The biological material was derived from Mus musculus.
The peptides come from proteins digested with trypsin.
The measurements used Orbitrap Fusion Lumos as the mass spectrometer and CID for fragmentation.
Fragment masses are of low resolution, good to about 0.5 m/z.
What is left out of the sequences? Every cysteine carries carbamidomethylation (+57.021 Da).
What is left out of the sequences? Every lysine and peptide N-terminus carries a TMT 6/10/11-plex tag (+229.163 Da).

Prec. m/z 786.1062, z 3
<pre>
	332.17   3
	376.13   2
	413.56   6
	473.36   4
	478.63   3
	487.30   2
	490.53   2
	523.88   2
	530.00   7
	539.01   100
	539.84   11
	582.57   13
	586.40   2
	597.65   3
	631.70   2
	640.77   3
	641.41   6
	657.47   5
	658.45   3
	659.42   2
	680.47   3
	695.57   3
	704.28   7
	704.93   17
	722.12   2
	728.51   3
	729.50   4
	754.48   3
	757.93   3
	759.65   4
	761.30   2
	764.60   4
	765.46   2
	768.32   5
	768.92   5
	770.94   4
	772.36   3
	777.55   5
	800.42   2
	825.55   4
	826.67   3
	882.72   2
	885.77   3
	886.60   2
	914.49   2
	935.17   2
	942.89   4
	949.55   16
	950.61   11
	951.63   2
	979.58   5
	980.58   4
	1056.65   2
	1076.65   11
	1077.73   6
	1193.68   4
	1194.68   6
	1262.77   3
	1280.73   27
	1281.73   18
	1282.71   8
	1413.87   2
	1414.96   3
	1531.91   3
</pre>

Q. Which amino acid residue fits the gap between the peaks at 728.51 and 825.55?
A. It works out to 97.04, which fits proline (P) (residue mass 97.05).

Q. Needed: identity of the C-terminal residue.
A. That is lysine (K).

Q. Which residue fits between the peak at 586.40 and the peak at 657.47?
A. Spacing 71.07 -> alanine (A), residue mass 71.04.

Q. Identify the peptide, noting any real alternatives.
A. SAVVAEYPFSPPGPPGTPK
Reliability: secure, 99%

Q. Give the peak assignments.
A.
m/z 539.01: y9++
m/z 1280.73: b10
m/z 1281.73: b10 13C
m/z 949.55: b7
m/z 582.57: y10++
m/z 950.61: b7 13C
m/z 1076.65: y9
m/z 1077.73: y9 13C
m/z 979.58: y8
m/z 657.47: b5
m/z 825.55: y6
m/z 473.36: y2
m/z 1193.68: b9
m/z 980.58: y8 13C
m/z 728.51: y5
m/z 1531.91: b13
m/z 640.77: b10++
m/z 1262.77: b10-H2O
m/z 680.47: b11-H2O++
m/z 586.40: b4
m/z 487.30: b3